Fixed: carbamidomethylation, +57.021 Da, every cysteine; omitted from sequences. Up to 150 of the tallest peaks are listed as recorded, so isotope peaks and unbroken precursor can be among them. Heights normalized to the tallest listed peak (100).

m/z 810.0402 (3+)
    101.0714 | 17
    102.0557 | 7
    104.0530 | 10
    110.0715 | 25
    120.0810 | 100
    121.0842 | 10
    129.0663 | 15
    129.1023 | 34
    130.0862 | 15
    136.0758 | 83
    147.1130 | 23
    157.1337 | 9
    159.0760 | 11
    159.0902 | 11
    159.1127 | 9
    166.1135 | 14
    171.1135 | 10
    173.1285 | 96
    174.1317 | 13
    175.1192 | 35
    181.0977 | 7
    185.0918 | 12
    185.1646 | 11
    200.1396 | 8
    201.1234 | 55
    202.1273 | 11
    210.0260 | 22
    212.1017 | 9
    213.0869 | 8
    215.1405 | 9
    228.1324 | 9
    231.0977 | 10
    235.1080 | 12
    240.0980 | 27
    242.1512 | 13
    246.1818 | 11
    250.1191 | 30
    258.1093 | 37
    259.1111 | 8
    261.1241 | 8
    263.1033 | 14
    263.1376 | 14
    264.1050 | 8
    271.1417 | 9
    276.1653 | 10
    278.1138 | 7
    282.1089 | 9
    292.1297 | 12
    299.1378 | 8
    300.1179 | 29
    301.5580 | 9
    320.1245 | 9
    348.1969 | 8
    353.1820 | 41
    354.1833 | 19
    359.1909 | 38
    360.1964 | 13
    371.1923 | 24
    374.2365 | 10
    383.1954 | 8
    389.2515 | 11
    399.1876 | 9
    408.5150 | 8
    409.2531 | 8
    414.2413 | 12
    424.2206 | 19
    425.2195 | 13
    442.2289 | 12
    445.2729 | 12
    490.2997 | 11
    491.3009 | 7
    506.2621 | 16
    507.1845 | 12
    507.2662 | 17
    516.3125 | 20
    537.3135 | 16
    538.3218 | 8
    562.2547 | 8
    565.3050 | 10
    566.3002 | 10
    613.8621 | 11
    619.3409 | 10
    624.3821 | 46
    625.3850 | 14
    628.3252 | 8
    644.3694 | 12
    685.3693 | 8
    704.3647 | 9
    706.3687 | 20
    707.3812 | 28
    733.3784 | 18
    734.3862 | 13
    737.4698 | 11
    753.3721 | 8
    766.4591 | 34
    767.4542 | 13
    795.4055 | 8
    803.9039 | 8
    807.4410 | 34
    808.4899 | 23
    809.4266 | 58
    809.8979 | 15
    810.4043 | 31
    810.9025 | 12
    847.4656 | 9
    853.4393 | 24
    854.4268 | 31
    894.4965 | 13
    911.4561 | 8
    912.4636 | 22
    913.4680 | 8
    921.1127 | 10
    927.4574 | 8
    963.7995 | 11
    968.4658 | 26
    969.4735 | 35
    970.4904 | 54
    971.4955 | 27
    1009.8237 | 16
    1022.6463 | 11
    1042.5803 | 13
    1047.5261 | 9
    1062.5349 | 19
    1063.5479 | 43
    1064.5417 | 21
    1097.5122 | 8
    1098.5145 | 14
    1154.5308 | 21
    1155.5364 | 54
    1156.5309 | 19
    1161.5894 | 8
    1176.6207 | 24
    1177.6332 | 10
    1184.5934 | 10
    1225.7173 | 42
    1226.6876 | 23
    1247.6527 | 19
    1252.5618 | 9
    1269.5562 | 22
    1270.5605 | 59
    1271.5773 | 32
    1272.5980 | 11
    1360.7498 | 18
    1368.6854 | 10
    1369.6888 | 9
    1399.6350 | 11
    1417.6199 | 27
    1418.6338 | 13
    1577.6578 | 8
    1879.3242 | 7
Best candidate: TEM[Oxidation]EFTFASPSDVYYQAAQVK
ID confidence: 99%
Formula: C109H158N24O37S
Precursor mass error: +1.9 ppm
Share of listed intensity explained: 24%
Bond coverage: 12 of 20
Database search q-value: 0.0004
Protein match: F-ATPase delta subunit (DPMN_057212, A0A9D4CUV5)
Precursor neutral mass: 2427.099 Da
Peak assignments: 120.0810 [imm F]; 136.0758 [imm Y]; 1155.5364 [y20-NH3 2+]; 970.4904 [y8]; 807.4410 [y7]; 129.1023 [y1-H2O]; 300.1179 [int PSD]; 971.4955 [y8 iso1]; 147.1130 [y1]; 516.3125 [y5]; 101.0714 [imm Q]; 130.0862 [y1-NH3]; 507.1845 [b4]; 644.3694 [y6]; 445.2729 [y4]; 246.1818 [y2]; 1368.6854 [y12]; 121.0842 [imm F iso1]; 374.2365 [y3]; 1184.5934 [y10]; 231.0977 [b2]; 104.0530 [imm M]; 271.1417 [int QAA]; 399.1876 [int PSDV]; 282.1089 [int PSD-H2O]; 1369.6888 [y12 iso1]; 562.2547 [int PSDVY]; 213.0869 [b2-H2O]; 102.0557 [imm E]
Further peaks fit a co-eluting peptide: EQLAISEIGVAFPDK, charge 2, m/z 808.93; its peaks: 258.1093 [b2]; 359.1909 [y3]; 371.1923 [b3]; 442.2289 [b4]; 506.2621 [y4]

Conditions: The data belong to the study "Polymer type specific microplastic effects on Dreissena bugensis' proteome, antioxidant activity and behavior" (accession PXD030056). The sample material stems from Dreissena rostriformis bugensis. Experimental condition: material: digestive gland. Protease for the digest: trypsin. Tandem mass spectra were obtained on Q Exactive HF-X.